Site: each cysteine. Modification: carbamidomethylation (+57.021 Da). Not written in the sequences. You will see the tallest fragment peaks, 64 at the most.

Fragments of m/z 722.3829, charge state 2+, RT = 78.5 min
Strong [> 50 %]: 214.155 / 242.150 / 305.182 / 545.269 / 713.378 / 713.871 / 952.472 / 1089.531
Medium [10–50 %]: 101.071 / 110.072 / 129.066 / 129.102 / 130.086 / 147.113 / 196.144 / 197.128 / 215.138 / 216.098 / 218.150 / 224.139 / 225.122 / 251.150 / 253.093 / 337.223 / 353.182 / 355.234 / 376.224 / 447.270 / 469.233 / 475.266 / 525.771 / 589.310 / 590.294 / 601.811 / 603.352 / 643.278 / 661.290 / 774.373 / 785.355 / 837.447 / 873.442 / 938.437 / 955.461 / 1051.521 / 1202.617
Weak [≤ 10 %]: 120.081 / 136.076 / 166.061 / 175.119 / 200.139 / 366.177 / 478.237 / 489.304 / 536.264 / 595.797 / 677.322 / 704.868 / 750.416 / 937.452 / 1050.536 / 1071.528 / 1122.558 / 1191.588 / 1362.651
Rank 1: QIIHDSFNLASAK, 99%
Mods: none | Chemical formula: C64H102N18O20 | Precursor error: -0.4 ppm | Matched intensity: 81% | Precursor neutral mass: 1442.751 Da | Order taken from the database: Q1-I2, L9-A10
Labelled peaks: 101.071: a1, 110.072: imm(H), 120.081: imm(F), 129.102: y1-H2O, 130.086: y1-NH3, 147.113: y1, 200.139: y2-H2O, 214.155: a2, 218.150: y2, 224.139: b2-H2O, 225.122: b2-NH3, 242.150: b2, 251.150: int(IH), 253.093: int(HD), 305.182: y3, 337.223: b3-H2O, 355.234: b3, 366.177: int(IHD), 469.233: b8-H2O++, 475.266: b4-NH3, 478.237: b8++, 489.304: y5, 525.771: b9-H2O++, 536.264: y10-H2O++, 545.269: y10++, 589.310: b5-H2O, 590.294: b5-NH3, 601.811: y11++, 603.352: y6, 677.322: b6-NH3, 713.378: precursor-H2O++, 713.871: precursor-NH3++, 750.416: y7, 837.447: y8, 937.452: b8-H2O, 938.437: b8-NH3, 952.472: y9, 955.461: b8, 1050.536: b9-H2O, 1051.521: b9-NH3, 1071.528: y10-H2O, 1089.531: y10, 1122.558: b10-NH3, 1202.617: y11

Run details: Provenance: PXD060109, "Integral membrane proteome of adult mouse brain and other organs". Material from Mus musculus was analysed. Sample details: genotype: wild type; material: intestine; extract: integral membrane fraction (carbonate-extracted); time: adult. Cleaved with trypsin.